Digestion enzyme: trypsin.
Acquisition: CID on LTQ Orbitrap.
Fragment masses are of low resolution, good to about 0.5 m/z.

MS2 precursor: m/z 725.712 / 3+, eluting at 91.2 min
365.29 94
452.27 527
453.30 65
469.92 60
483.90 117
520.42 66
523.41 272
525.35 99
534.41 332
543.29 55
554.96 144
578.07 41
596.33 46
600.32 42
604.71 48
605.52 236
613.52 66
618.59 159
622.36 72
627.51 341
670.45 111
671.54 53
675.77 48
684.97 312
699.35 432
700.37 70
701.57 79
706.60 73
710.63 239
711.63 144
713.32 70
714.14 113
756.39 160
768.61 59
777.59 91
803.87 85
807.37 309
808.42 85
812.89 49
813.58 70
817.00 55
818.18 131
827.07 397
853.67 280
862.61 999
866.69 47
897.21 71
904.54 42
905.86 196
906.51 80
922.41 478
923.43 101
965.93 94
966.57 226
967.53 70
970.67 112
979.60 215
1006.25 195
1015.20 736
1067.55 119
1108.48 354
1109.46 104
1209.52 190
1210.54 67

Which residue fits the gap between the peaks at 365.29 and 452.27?
With a residue mass of 87.03, serine (S) matches the gap of 86.98.

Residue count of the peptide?
21 residues.

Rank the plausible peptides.
ARSEVGVGPITWDANVASFAK - firm, 99%

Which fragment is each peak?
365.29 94 y3+
452.27 527 y4+
453.30 65 y4+ isotope
469.92 60 ?
483.90 117 b10++
520.42 66 ?
523.41 272 y5+
525.35 99 b11-H2O++ or b5-H2O+
534.41 332 b11++
543.29 55 b5+
554.96 144 y10++
578.07 41 ?
596.33 46 y11-H2O++
600.32 42 b6+
604.71 48 ?
605.52 236 y11++
613.52 66 ?
618.59 159 ?
622.36 72 y6+
627.51 341 b12++
670.45 111 ?
671.54 53 ?
675.77 48 ?
684.97 312 b13++
699.35 432 b7+
700.37 70 b7+ isotope
701.57 79 ?
706.60 73 ?
710.63 239 y13++
711.63 144 ?
713.32 70 ?
714.14 113 ?
756.39 160 b8+
768.61 59 ?
777.59 91 b15++
803.87 85 ?
807.37 309 y8+
808.42 85 y8+ isotope
812.89 49 ?
813.58 70 ?
817.00 55 y16++
818.18 131 ?
827.07 397 b16++
853.67 280 ?
862.61 999 b17++
866.69 47 y17++
897.21 71 ?
904.54 42 ?
905.86 196 b18++
906.51 80 ?
922.41 478 y9+
923.43 101 y9+ isotope
965.93 94 ?
966.57 226 b10+
967.53 70 b10+ isotope
970.67 112 b19-H2O++
979.60 215 b19++
1006.25 195 ?
1015.20 736 b20++
1067.55 119 b11+
1108.48 354 y10+
1109.46 104 y10+ isotope
1209.52 190 y11+
1210.54 67 y11+ isotope

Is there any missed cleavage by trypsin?
Total missed: 1 (after R2).

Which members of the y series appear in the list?
y3, y4, y5, y6, y8, y9, y10, y11, y13, y16 and y17.

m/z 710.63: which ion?
Identity of m/z 710.63: y13++ - the last 13 residues (PITWDANVASFAK), charge 2+.